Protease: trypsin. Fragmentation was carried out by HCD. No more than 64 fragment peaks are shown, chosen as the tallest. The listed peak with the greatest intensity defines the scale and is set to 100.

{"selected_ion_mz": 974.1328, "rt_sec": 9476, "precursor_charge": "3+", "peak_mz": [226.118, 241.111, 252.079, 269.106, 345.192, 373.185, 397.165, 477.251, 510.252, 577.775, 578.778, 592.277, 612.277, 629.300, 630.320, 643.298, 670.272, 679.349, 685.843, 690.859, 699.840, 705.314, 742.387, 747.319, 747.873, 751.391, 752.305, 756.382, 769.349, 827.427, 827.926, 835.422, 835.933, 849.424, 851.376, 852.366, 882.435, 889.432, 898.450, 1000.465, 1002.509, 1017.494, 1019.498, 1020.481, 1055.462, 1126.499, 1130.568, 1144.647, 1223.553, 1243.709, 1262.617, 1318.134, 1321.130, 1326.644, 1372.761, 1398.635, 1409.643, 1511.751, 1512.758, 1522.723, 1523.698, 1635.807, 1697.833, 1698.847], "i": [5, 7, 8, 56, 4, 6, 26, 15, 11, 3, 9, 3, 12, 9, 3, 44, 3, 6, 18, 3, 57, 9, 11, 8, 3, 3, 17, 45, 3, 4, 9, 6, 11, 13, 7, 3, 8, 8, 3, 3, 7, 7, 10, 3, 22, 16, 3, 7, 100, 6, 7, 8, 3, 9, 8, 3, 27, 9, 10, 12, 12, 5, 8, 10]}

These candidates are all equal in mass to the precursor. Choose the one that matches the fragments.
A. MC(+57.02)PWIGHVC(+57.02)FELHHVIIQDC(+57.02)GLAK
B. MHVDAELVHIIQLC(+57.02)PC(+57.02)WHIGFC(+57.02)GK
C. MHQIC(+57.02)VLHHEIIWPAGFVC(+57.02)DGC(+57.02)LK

Choose C, MHQIC(+57.02)VLHHEIIWPAGFVC(+57.02)DGC(+57.02)LK. b and y ions matched to peaks: 0 for A, 2 for B and 28 for C.

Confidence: very strong, 99%
Identified fragments: y4 (477.25), y5 (592.28), y6 (752.31), y7 (851.38), y9 (1055.46), y10 (1126.50), y11 (1223.55), y11^2 (612.28), y12 (1409.64), y12^2 (705.31), y13 (1522.72), y14 (1635.81), y21^2 (1262.62), y22^2 (1326.64), b2 (269.11), b3 (397.17), b4 (510.25), b5 (670.27), b6 (769.35), b7 (882.44), b8 (1019.50), b9^2 (578.78), b10^2 (643.30), b11^2 (699.84), b12 (1511.75), b12^2 (756.38), b13 (1697.83), b13^2 (849.42), y22-NH3^2 (1318.13), b12-NH3^2 (747.87), b14-NH3^2 (889.43), a2 (241.11), internal-PAG (226.12), internal-PAGF (373.19), b12 M+1 (1512.76), b13 M+1 (1698.85)